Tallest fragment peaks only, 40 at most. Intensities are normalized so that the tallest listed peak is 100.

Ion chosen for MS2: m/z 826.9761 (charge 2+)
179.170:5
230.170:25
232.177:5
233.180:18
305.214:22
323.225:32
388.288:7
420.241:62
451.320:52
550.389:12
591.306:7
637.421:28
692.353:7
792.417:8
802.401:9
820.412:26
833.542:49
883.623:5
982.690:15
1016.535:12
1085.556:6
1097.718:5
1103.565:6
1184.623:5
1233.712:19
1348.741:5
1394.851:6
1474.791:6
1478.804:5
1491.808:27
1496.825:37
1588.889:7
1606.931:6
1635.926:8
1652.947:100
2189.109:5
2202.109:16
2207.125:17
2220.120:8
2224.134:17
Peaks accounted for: y1 +K[TMTpro] (451.320); y2 +V (550.389); y3 +S (637.421); y5 +PV (833.542); y9 (1233.712); b1 +[TMTpro]-D (420.241); b3 +GN (591.306); b4 +T (692.353); b5 +Q (820.412); b7 +PV (1016.535); b8 +S (1103.565); b5-H2O (802.401); b8-H2O (1085.556); b9-H2O (1184.623); a5 (792.417); p (1652.947); whole tag (305.214)
Top candidate: [TMTpro]-DGNTQPVSVK[TMTpro] (prob. 99%)
Mods: a TMTpro tag on the N-terminus and a TMTpro tag on K10; Theoretical neutral mass: 1651.9390 Da; Precursor mass error: -0.8 ppm; Bonds covered: 7 of 9; Protein: 10 kDa heat shock protein, mitochondrial (HSPE1, A0A9F2R9J8); Residues: 57-66; Precursor neutral mass: 1651.938 Da; Residues whose order the peaks leave open: G2-N3, P6-V7

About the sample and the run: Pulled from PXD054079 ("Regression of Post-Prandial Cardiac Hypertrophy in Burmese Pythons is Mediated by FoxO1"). Species: Python bivittatus. Sample conditions: material: heart ventricle tissue; mixed: pooled feeding timepoints (TMT multiplex). Protease: trypsin. Run on Q Exactive HF-X. Processing: isotope clusters collapsed and converted to charge 1; other peaks left as measured.